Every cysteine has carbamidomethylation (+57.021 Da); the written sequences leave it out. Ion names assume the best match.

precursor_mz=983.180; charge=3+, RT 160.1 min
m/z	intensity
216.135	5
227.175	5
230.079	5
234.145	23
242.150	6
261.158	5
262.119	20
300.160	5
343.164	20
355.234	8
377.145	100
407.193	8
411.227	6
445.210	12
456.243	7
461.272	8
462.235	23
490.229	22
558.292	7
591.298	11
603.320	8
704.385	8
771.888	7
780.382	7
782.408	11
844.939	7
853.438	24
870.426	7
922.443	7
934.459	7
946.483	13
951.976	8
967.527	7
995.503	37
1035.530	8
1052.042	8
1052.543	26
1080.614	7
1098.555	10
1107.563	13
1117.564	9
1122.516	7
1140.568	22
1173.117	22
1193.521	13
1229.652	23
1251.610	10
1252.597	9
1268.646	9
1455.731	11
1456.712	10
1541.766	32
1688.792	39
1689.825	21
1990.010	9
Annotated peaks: [(234.145, "y2"), (591.298, "y5"), (704.385, "y6"), (946.483, "y9"), (1140.568, "y11"), (1268.646, "y12"), (1541.766, "y15"), (1688.792, "y16"), (951.976, "y18^2+"), (1990.010, "y19"), (995.503, "y19^2+"), (1052.042, "y20^2+"), (262.119, "b2"), (377.145, "b3"), (490.229, "b4"), (603.320, "b5"), (216.135, "y2-18"), (1251.610, "y12-17"), (1107.563, "y21-17^2+"), (462.235, "a4"), (227.175, "IL internal"), (230.079, "ND internal"), (242.150, "LQ internal"), (261.158, "LF internal"), (343.164, "NDI internal"), (355.234, "LLQ internal"), (456.243, "NDIL internal"), (1052.543, "y20^2+ M+1")]
Call: FNDILLQLSTLFSSVQGHGNAIDEISK at M+1 (0.85)
Modifications: none
Formula: C131H208N34O43
Calculated monoisotopic mass: 2945.5135 Da
Intensity explained: 64%
Bond coverage: 15 of 26
Species: Homo sapiens
Observed mass: 2946.518 Da (M+1 peak)

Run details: Material from Homo sapiens was analysed. Enzyme used for proteolysis: trypsin. Which fragmentation method? HCD.